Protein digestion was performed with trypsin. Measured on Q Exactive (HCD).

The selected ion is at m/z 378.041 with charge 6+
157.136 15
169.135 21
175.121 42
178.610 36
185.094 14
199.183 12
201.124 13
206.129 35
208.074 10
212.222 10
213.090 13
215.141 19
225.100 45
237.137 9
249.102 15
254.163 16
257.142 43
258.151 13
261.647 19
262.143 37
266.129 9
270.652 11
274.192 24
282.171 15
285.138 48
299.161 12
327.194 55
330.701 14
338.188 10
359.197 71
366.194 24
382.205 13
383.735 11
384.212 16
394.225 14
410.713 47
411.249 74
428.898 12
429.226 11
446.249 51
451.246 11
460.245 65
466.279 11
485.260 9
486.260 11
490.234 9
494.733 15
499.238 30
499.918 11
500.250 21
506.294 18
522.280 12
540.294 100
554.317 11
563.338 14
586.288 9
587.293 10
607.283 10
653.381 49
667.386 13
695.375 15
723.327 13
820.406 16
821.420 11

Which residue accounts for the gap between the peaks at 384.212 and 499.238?
They sit 115.026 apart, and that matches aspartate (D) (residue mass 115.027).

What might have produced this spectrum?
- HFVDSHHQKPVNAIIEHVR - 0.99

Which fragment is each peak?
175.121  y1 +R
274.192  y2 +V
411.249  y3 +H
206.129  y3²⁺
540.294  y4 +E
270.652  y4²⁺
653.381  y5 +I
327.194  y5²⁺
383.735  y6²⁺ +I
285.138  b2 +HF
384.212  b3 +V
499.238  b4 +D
723.327  b6 +SH
494.733  b8²⁺ +HQ
499.918  b13³⁺
394.225  y3-NH3
522.280  y4-H2O
261.647  y4-H2O²⁺
262.143  y4-NH3²⁺
366.194  b3-H2O
257.142  a2
225.100  SH internal
237.137  HV internal
266.129  HQ internal

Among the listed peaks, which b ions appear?
b2, b3, b4, b6, b8 and b13.

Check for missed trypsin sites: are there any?
No missed cleavages.

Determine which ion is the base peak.
The ion at m/z 540.294 is y4, corresponding to the last 4 residues (EHVR), charge 1+.

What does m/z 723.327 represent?
The annotation at m/z 723.327 is b6, which stands for the first 6 residues (HFVDSH), charge 1+.